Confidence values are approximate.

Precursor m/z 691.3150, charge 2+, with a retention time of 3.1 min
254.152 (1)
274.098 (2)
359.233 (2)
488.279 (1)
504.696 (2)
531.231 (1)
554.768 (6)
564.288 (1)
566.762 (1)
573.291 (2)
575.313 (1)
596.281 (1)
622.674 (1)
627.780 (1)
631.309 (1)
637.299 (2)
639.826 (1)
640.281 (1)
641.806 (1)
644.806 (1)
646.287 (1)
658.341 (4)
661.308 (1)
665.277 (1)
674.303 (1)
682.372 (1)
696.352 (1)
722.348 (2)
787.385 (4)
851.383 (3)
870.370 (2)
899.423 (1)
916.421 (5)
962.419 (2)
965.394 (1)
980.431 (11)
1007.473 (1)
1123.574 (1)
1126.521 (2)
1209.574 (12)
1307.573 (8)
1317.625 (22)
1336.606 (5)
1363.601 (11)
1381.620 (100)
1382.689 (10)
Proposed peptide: [Carbamidomethyl]-DTKEEM[Oxidation]SELAR
Match confidence: likely
Other candidates: D[Carbamidomethyl]TKEEM[Oxidation]SELAR - unlikely
The site of the modification is ambiguous.
Source protein: Unconventional myosin-XVIIIa (Myo18a, Q9JMH9)
Protein positions: 1878-1888
Protein's organism: Mus musculus
Observed mass: 1380.615 Da
Identified fragments, assuming the first:
| m/z | ion |
|---|---|
| 359.233 | y3 |
| 488.279 | y4 |
| 575.313 | y5 |
| 722.348 | y6 |
| 851.383 | y7 |
| 980.431 | y8 |
| 554.768 | y9++ |
| 1209.574 | y10 |
| 531.231 | b4 |
| 962.419 | y8-H2O |
| 596.281 | y10-H2O++ |
| 1381.620 | precursor |

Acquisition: Origin (species): Mus musculus. Conditions of this sample: method: nanoLC-MS/MS, timsTOF Pro. enzyme=trypsin.